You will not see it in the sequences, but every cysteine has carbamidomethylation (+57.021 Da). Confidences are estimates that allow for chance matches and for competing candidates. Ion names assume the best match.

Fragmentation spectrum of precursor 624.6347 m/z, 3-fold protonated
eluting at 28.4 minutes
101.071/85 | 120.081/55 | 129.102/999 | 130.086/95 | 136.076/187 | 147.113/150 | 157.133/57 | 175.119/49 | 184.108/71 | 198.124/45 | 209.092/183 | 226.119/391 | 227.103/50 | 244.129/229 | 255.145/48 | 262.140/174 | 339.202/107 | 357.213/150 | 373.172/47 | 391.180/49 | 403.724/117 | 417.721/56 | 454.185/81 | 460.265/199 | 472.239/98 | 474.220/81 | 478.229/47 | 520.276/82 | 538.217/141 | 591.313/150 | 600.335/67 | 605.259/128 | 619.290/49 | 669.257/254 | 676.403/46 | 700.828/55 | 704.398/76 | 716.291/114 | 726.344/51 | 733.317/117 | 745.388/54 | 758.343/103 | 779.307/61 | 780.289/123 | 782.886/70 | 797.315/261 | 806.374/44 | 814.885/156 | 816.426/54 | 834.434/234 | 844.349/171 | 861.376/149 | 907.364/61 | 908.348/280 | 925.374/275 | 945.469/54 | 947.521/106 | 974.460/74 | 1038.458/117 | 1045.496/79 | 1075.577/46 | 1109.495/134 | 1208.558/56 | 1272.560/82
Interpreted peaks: 101.071 = imm. Q, 129.102 = y1-18, 130.086 = y1-17, 136.076 = imm. Y, 147.113 = y1, 226.119 = b2-18, 227.103 = b2-17, 244.129 = b2, 262.140 = y2, 339.202 = b3-18, 357.213 = b3, 373.172 = y3-18, 391.180 = y3, 417.721 = b7^2, 454.185 = y7-18^2, 472.239 = b4, 474.220 = y4-64, 478.229 = internal-DKYA, 520.276 = internal-LDKY, 538.217 = y4, 600.335 = b5, 605.259 = y5-64, 669.257 = y5, 700.828 = y11^2, 726.344 = y12-64^2, 733.317 = y6-64, 745.388 = b6-18, 758.343 = y12^2, 779.307 = y6-18, 780.289 = y6-17, 782.886 = y13-64^2, 797.315 = y6, 806.374 = y13-17^2, 814.885 = y13^2, 816.426 = b7-18, 834.434 = b7, 861.376 = y7-64, 907.364 = y7-18, 908.348 = y7-17, 925.374 = y7, 947.521 = b8, 974.460 = y8-64, 1038.458 = y8, 1045.496 = y9-64, 1075.577 = b9, 1109.495 = y9, 1208.558 = y10-64, 1272.560 = y10
Putative peptide: DKLDKYAIQQMM[Oxidation]EDK - fairly confident, 95%
Mods: oxidation on M12
Calculated monoisotopic mass: 1870.8805 Da
Precursor error: +1.0 ppm
Intensity explained: 82%
Source protein: Myomesin-2 (MYOM2, P54296)
Residues the ladder does not order: D1-K2

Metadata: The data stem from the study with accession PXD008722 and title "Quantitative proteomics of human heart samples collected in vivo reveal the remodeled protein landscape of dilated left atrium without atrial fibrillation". The sample comes from Homo sapiens. Recorded for this sample: material: right atrium biopsy; clinical group: mitral valve regurgitation; fraction: 9. Proteolysis: trypsin. Spectra were recorded on Q Exactive using HCD fragmentation.